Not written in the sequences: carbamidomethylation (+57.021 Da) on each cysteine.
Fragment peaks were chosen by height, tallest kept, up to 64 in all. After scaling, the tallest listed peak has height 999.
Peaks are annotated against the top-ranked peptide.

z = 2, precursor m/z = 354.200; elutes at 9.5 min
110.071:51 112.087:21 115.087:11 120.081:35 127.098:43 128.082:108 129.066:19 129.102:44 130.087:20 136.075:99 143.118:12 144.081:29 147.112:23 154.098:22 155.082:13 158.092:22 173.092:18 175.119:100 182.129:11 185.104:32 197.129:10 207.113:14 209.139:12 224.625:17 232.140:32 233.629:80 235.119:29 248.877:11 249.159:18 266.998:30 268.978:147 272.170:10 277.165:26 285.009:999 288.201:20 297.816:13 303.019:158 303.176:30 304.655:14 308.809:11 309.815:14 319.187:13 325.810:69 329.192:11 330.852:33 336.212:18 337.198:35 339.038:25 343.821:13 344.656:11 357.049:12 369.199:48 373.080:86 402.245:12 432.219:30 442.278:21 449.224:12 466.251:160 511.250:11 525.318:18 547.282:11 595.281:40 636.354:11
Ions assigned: 175.119: y1+ +R, 232.140: y2+ +G, 369.199: y3+ +H, 466.251: y4+ +P, 233.629: y4++, 636.354: y6+ +GL, 129.066: b2+ +AG, 158.092: y1-NH3+, 449.224: y4-NH3+, 110.071: immonium H, 112.087: immonium R-NH3
First choice: AGLPHGR 99%
Mods: none
Monoisotopic mass: 706.3875 Da
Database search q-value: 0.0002
Measured neutral mass: 706.385 Da
Order taken from the database: none

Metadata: Enzymatic digestion was performed using trypsin. The instrument was Q Exactive, and the fragmentation method was HCD.